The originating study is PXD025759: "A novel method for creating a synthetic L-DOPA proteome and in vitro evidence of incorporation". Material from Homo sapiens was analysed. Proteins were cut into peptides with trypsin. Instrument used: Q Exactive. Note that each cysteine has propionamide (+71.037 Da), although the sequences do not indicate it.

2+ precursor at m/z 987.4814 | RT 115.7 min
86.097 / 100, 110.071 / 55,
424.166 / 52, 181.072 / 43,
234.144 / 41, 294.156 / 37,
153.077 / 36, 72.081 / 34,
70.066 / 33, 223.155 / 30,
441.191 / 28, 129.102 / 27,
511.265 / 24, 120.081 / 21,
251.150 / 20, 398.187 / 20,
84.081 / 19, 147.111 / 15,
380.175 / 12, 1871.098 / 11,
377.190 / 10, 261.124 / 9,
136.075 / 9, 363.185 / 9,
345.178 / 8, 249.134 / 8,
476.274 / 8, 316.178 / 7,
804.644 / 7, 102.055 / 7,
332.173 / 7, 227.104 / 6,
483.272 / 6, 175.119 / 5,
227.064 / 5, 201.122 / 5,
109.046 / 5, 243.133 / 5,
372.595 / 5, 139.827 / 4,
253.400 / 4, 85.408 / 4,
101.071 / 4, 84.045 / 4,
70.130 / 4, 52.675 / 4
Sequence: none found
Observed mass: 1972.948 Da